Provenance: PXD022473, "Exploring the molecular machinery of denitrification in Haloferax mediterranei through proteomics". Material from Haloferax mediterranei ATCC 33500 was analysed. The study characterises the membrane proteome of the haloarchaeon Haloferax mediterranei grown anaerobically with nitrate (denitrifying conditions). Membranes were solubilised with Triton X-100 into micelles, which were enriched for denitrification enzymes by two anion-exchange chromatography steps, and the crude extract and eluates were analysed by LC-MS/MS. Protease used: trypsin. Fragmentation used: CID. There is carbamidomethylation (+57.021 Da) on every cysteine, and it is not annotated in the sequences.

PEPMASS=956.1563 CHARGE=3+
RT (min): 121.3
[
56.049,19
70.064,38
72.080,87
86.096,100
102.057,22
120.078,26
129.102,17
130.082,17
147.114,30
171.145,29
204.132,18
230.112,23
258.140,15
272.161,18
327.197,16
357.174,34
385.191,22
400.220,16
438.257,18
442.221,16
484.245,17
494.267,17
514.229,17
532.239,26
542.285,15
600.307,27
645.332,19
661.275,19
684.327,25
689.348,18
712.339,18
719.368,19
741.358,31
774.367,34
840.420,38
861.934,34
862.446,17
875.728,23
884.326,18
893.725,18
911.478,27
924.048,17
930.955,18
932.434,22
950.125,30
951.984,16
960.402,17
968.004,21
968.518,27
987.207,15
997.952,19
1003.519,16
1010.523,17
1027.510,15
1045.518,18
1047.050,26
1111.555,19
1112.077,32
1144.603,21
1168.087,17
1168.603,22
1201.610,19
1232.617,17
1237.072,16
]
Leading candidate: LGTMEIESAIVGVEGVAEAAVVGGDHEVK
Certainty: near certain, 99%
Theoretical neutral mass: 2865.4430 Da; Mass error: +1.4 ppm; Bond coverage: 16 of 28; From protein: Acetate--CoA ligase (acs, I3R2Y1); Species: Haloferax mediterranei; Order not shown by the fragments: L1-T3, V13-E14, G15-A19, A20-V21, G24-V28
Assignments: y1+ = 147.11; y6+ = 684.33; y7+ = 741.36; y8+ = 840.42; y10+ = 1010.52; y15++ = 719.37; y18++ = 861.93; y19++ = 911.48; y20++ = 968.00; y21++ = 1003.52; y22++ = 1047.05; y23++ = 1111.56; y24++ = 1168.09; y25++ = 1232.62; b3+ = 272.16; b5+ = 532.24; b6+ = 645.33; b7+ = 774.37; b9+ = 932.43; b10+ = 1045.52; b11+ = 1144.60; b12+ = 1201.61; y1-H2O+ = 129.10; y4-H2O+ = 494.27; b4-H2O+ = 385.19; b5-H2O+ = 514.23; b10-H2O+ = 1027.51; internal EGVA = 357.17; imm V = 72.08; imm L/I = 86.10